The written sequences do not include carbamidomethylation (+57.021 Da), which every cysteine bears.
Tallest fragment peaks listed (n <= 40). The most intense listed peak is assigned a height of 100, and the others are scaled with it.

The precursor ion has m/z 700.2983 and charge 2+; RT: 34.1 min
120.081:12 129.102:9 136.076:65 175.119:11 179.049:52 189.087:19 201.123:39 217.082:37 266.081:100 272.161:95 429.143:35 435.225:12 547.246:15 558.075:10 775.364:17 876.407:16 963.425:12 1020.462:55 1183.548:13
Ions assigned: 175.119 -> y1 | 547.246 -> y4 | 775.364 -> y6 | 876.407 -> y7 | 1020.462 -> y9 | 217.082 -> b2 | 189.087 -> a2 | 136.076 -> imm Y
Peptide: SEYGSTLDDEQR (prob. 0.90)
PTMs: none
Elemental formula: C56H86N16O26
Monoisotopic mass: 1398.5899 Da
Error: -5.6 ppm
Explained intensity: 38%
Neutral mass: 1398.582 Da
Order not fixed by the main ion series: S1-E2, G4-S5, L7-D8, D9-Q11

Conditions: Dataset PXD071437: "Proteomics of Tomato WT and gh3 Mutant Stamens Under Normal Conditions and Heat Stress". Sample origin: Solanum lycopersicum. Recorded for this sample: strain: Micro-Tom; material: stamens from 10 mm floral buds. Digested with trypsin. Instrument of acquisition: Q Exactive.